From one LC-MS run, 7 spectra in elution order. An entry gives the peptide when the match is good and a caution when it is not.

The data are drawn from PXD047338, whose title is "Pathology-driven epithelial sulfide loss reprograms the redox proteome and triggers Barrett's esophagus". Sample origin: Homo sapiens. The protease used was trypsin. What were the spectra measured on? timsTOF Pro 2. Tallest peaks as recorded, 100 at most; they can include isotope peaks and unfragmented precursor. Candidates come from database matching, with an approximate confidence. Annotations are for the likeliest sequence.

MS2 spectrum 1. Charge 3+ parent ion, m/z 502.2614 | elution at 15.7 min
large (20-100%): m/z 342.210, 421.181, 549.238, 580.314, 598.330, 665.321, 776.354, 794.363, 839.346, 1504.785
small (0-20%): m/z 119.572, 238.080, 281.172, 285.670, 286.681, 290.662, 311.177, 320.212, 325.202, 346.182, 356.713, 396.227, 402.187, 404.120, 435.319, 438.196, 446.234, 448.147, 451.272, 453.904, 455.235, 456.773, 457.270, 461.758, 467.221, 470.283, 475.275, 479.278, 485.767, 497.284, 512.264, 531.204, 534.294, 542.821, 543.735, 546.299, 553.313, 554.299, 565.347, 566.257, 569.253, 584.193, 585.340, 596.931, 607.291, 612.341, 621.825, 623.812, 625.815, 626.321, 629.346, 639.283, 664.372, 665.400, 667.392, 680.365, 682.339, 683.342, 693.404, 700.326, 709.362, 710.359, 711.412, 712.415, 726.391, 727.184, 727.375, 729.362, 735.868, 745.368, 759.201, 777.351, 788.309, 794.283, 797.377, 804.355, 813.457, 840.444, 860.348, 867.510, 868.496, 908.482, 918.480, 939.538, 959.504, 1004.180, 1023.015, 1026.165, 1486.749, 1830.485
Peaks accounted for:
| m/z | ion |
|---|---|
| 438.196 | y3 |
| 566.257 | y4 |
| 665.321 | y5 |
| 794.363 | y6 |
| 497.284 | b4 |
| 598.330 | b5 |
| 711.412 | b6 |
| 840.444 | b7 |
| 939.538 | b8 |
| 534.294 | b9++ |
| 421.181 | y3-NH3 |
| 549.238 | y4-NH3 |
| 776.354 | y6-H2O |
| 479.278 | b4-H2O |
| 580.314 | b5-H2O |
| 290.662 | b5-H2O++ |
| 693.404 | b6-H2O |
| 461.758 | b8-NH3++ |
| 712.415 | b6 13C |
| 777.351 | y6-H2O 13C |
First choice: RKPDTIEVQQM[+31.9898]K (prob. 0.85)
Molecular formula: C62H109N19O22S
Calculated monoisotopic mass: 1503.7715 Da
Bonds covered: 6 of 11

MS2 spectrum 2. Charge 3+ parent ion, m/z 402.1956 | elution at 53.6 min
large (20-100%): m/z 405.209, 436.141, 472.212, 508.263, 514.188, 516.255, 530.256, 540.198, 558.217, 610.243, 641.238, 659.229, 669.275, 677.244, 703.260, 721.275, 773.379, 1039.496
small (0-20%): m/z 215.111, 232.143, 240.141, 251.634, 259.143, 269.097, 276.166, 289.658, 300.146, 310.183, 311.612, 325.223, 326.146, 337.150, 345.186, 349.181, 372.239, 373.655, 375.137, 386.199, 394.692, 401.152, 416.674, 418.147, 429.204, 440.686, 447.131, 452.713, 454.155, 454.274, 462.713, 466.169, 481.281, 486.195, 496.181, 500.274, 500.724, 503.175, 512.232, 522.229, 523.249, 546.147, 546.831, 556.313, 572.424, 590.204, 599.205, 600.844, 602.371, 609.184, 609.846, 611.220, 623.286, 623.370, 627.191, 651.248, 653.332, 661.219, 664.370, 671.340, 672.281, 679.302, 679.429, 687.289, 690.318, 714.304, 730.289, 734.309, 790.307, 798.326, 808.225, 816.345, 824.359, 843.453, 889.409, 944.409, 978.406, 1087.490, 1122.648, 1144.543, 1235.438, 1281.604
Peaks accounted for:
| m/z | ion |
|---|---|
| 276.166 | y2 |
| 405.209 | y3 |
| 558.217 | y4 |
| 721.275 | y5 |
| 259.143 | y2-NH3 |
| 540.198 | y4-H2O |
| 703.260 | y5-H2O |
| 816.345 | y6-H2O |
First choice: ISGLIYEETR with an aluminium ion in place of three protons (+23.958 Da) (unlocalised) (prob. 0.40)

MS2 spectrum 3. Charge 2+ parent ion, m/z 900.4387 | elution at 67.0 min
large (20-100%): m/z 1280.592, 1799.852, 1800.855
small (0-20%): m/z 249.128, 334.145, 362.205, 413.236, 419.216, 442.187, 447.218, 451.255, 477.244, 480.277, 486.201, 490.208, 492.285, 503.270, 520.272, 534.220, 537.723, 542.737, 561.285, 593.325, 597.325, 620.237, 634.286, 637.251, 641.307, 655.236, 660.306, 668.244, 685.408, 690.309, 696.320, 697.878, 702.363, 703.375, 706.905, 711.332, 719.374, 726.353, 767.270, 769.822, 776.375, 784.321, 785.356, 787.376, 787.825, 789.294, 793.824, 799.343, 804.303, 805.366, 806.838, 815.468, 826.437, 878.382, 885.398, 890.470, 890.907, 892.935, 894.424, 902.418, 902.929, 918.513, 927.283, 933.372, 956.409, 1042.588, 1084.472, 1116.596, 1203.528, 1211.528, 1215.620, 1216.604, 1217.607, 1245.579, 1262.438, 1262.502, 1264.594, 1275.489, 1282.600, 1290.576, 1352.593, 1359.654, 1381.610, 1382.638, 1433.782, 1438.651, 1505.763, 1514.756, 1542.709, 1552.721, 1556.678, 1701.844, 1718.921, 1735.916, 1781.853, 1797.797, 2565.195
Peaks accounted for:
| m/z | ion |
|---|---|
| 784.321 | y6 |
| 956.409 | y8 |
| 1084.472 | y9 |
| 542.737 | y9++ |
| 1280.592 | y11 |
| 1381.610 | y12 |
| 1438.651 | y13 |
| 776.375 | y14++ |
| 362.205 | b3 |
| 520.272 | b5 |
| 534.220 | y9-NH3++ |
| 826.437 | b8-H2O |
| 1799.852 | prec |
| 1800.855 | prec 13C |
First choice: TFIGTPVQATNM[+15.9949]NDFK (prob. 0.80)

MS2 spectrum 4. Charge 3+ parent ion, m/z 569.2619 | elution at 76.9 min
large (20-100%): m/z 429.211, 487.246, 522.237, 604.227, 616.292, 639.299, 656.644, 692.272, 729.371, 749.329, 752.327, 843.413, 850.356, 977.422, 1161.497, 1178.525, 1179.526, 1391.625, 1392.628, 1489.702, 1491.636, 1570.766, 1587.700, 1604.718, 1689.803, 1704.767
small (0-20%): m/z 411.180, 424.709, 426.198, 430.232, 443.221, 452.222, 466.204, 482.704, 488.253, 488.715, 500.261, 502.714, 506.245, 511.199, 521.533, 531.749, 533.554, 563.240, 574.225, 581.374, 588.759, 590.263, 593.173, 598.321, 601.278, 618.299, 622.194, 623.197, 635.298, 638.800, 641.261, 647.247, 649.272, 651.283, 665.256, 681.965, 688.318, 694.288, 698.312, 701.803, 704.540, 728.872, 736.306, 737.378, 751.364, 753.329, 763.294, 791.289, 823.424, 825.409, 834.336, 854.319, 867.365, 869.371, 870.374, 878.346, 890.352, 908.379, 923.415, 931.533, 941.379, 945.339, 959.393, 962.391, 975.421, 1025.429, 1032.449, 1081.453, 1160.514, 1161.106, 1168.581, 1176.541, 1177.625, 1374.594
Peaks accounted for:
| m/z | ion |
|---|---|
| 430.232 | y4 |
| 487.246 | y5 |
| 616.292 | y6 |
| 729.371 | y7 |
| 843.413 | y8 |
| 1081.453 | y10 |
| 1178.525 | y11 |
| 639.299 | y12++ |
| 1392.628 | y13 |
| 977.422 | b9 |
| 825.409 | y8-H2O |
| 1160.514 | y11-H2O |
| 1161.497 | y11-NH3 |
| 1374.594 | y13-H2O |
| 411.180 | b4-H2O |
| 959.393 | b9-H2O |
| 563.240 | internal-PD[+23.9581]VNI |
| 488.253 | y5 13C |
| 1179.526 | y11 13C |
First choice: VDVDVPDVNIEGPDAK with an aluminium ion in place of three protons (+23.958 Da); the site is not settled (prob. 0.90)

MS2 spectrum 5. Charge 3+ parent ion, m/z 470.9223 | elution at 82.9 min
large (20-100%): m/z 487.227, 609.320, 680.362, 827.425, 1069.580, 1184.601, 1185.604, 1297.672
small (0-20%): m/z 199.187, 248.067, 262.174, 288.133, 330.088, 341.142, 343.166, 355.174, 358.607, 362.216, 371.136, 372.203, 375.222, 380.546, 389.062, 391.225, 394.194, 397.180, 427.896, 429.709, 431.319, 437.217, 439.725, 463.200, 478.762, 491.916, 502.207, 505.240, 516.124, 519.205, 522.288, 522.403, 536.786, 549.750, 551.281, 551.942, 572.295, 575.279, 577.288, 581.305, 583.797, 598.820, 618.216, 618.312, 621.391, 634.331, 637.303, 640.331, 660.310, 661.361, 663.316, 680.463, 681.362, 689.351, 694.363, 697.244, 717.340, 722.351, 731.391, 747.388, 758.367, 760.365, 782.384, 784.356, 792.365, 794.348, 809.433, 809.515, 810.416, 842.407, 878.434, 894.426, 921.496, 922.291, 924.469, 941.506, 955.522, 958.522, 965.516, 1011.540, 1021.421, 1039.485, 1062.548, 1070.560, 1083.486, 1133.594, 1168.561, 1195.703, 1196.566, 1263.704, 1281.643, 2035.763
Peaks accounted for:
| m/z | ion |
|---|---|
| 375.222 | y3 |
| 522.288 | y4 |
| 609.320 | y5 |
| 680.362 | y6 |
| 827.425 | y7 |
| 955.522 | y8 |
| 1070.560 | y9 |
| 1184.601 | y10 |
| 1297.672 | y11 |
| 583.797 | y10-H2O++ |
| 640.331 | y11-H2O++ |
| 505.240 | internal-NN[+0.9840]KF |
| 681.362 | y6 13C |
| 1185.604 | y10 13C |
First choice: LLNN[+0.9840]KFASFIDK (prob. 0.55); LLN[+0.9840]NKFASFIDK (prob. 0.40)

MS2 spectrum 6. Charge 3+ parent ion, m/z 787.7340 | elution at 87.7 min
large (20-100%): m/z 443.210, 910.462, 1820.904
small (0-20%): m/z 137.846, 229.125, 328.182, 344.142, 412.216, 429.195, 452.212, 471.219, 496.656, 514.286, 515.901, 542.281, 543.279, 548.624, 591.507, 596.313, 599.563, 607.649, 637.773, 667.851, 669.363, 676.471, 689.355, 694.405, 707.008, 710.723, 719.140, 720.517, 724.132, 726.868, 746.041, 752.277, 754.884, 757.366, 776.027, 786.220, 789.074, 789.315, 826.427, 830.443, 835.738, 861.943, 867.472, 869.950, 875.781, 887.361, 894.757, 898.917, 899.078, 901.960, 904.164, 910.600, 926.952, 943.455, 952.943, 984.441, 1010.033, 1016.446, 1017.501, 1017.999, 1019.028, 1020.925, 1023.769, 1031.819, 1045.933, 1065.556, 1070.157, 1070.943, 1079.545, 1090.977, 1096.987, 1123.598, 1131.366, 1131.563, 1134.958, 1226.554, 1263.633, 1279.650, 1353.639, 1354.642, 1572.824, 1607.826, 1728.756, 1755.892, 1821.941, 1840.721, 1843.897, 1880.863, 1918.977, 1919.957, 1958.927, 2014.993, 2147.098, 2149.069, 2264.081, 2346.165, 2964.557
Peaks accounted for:
| m/z | ion |
|---|---|
| 754.884 | y13++ |
| 1607.826 | y14 |
| 861.943 | y15++ |
| 1918.977 | y17 |
| 1017.501 | y18++ |
| 2147.098 | y19 |
| 1131.563 | y20++ |
| 328.182 | b3 |
| 443.210 | b4 |
| 542.281 | b5 |
| 910.462 | b9 |
| 901.960 | y16-NH3++ |
| 1065.556 | y19-NH3++ |
| 514.286 | a5 |
| 344.142 | internal-DID |
| 1017.999 | y18++ 13C |
First choice: VDIDVPDVGVQGPDWHLKM[+15.9949]PK (prob. 0.55); VDIDVPDVGVQGPDW[+15.9949]HLKMPK (prob. 0.10)

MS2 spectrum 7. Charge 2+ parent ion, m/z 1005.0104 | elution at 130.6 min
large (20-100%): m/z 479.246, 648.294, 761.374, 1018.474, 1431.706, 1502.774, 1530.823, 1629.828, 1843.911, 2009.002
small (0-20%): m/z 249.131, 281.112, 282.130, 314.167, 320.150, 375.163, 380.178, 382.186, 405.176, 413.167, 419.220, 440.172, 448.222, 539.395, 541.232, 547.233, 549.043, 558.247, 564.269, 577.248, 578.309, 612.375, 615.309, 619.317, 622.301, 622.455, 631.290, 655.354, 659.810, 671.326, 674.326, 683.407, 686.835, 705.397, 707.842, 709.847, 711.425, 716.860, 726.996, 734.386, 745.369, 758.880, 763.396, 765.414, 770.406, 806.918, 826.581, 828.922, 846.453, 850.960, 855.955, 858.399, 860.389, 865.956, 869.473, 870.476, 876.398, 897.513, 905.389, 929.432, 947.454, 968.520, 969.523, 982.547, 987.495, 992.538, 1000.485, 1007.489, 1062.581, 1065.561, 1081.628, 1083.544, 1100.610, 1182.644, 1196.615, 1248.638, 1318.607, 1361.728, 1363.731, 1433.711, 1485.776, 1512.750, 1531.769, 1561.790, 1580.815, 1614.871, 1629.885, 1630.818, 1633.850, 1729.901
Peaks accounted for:
| m/z | ion |
|---|---|
| 281.112 | y2 |
| 380.178 | y3 |
| 479.246 | y4 |
| 578.309 | y5 |
| 1062.581 | y10 |
| 1248.638 | y12 |
| 1361.728 | y13 |
| 1561.790 | y15 |
| 448.222 | b4 |
| 577.248 | b5 |
| 648.294 | b6 |
| 761.374 | b7 |
| 876.398 | b8 |
| 947.454 | b9 |
| 1018.474 | b10 |
| 1318.607 | b13 |
| 659.810 | b13++ |
| 1431.706 | b14 |
| 1629.828 | b16 |
| 1843.911 | b18 |
| 858.399 | b8-H2O |
| 929.432 | b9-H2O |
| 1000.485 | b10-H2O |
| 707.842 | b14-NH3++ |
| 1512.750 | b15-H2O |
| 806.918 | b16-NH3++ |
| 855.955 | b17-H2O++ |
| 2009.002 | prec |
| 314.167 | internal-EAL |
| 405.176 | internal-FQE |
| 1630.818 | b16 13C |
First choice: TAFQEALDAAGDKLVVVDF (prob. 0.99)
Molecular formula: C91H141N21O30
Calculated monoisotopic mass: 2008.0153 Da
Bonds covered: 13 of 18